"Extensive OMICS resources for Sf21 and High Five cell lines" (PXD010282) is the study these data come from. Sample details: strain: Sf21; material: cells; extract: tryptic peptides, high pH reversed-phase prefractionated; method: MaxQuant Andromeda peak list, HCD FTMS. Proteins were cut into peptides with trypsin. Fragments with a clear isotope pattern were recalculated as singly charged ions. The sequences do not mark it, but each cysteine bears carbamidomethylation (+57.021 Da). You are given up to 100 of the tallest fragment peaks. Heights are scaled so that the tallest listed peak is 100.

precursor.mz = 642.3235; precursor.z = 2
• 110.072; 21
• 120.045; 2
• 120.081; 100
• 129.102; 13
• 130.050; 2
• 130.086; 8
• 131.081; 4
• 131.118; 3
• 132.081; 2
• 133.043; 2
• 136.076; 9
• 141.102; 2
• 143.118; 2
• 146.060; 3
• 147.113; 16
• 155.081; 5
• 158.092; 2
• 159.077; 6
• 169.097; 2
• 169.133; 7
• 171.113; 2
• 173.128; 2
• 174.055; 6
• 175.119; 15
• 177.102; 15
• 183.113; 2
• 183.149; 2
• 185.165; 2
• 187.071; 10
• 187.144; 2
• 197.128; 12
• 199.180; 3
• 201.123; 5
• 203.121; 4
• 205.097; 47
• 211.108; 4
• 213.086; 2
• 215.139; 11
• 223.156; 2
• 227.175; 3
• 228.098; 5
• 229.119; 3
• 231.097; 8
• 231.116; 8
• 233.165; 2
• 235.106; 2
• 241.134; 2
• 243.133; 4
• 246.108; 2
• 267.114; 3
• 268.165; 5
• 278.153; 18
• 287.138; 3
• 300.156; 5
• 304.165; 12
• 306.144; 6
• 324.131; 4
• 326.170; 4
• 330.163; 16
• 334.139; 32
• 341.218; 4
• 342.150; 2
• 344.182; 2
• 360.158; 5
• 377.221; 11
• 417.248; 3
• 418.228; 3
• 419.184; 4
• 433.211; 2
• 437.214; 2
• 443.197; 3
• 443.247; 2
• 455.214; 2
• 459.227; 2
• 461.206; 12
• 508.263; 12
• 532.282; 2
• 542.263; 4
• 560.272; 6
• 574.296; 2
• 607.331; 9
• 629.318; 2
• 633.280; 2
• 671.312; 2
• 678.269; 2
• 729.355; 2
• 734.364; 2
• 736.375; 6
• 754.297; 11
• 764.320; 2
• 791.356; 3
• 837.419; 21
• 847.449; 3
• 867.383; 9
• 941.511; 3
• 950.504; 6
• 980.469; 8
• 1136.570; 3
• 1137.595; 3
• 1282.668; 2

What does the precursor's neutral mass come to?
1282.632 Da = 2 × (m/z − 1.00728).

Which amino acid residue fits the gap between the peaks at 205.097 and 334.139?
The observed gap, 129.042, agrees with the residue mass of glutamate (E), 129.043.

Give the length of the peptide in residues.
The peptide is 11 residues long.

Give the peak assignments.
147.113 → y1
278.153 → y2
377.221 → y3
508.263 → y4
607.331 → y5
304.165 → y5(2+)
736.375 → y6
837.419 → y7
950.504 → y8
1136.570 → y10
205.097 → b2
334.139 → b3
129.102 → y1-18
130.086 → y1-17
560.272 → y10-17(2+)
177.102 → a2
306.144 → a3
159.077 → GE-28 internal
187.071 → GE internal
187.144 → IT-28 internal
197.128 → IT-18 internal
201.123 → EV-28 internal
203.121 → VM-28 internal
211.108 → EV-18 internal
213.086 → TE-18 internal
215.139 → IT internal
229.119 → EV internal
231.097 → TE internal
231.116 → VM internal
243.133 → EI internal
300.156 → GEI internal
326.170 → EIT-18 internal
330.163 → TEV internal
342.150 → EVM-18 internal
344.182 → EIT internal
360.158 → EVM internal
443.247 → ITEV internal
459.227 → EVMV internal
461.206 → TEVM internal
120.081 → immonium F

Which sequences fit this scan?
FGEITEVMVMK (prob. 0.99)

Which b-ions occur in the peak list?
b2 and b3.

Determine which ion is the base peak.
Peak m/z 120.081 -> immonium F: the immonium ion of phenylalanine.

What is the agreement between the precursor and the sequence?
With a calculated m/z of 642.3223, the error comes to +1.8 ppm.

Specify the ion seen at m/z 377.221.
Peak m/z 377.221 -> y3: the last 3 residues (VMK), charge 1+.